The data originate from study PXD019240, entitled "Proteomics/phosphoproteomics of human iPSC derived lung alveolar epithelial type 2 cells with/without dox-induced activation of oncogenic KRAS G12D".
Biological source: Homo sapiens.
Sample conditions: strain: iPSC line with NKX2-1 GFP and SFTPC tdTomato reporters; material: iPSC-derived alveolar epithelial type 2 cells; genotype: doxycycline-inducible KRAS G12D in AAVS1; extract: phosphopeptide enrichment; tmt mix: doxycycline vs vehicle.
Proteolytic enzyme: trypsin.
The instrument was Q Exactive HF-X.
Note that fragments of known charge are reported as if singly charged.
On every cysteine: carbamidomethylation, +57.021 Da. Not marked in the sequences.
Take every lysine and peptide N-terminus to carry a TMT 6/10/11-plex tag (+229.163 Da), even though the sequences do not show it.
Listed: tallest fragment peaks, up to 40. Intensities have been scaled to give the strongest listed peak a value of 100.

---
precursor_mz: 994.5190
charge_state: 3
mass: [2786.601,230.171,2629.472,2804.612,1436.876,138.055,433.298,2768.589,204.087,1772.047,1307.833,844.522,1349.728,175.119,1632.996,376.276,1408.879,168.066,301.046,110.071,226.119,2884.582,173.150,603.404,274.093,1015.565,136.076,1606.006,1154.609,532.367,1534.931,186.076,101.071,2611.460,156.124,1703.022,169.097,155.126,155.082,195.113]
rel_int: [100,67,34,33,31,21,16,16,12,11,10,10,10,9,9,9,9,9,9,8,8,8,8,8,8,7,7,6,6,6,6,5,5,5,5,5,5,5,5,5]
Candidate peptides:
1. KFSKEEPVS[+79.9663]S[+79.9663]GPEEAVGK - fairly confident, 90%
Monoisotopic mass: 2980.5371 Da
Error: -0.7 ppm
Bond coverage: 8 of 17
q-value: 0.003
Residues whose order the peaks leave open: K1-E5, P7-V8, G11-E14
Assigned peaks:
mz,ion
230.171,whole tag
1436.876,b6
433.298,y2
1307.833,b5
1632.996,b8
376.276,y1
1408.879,a6
603.404,y4
1015.565,y8
532.367,y3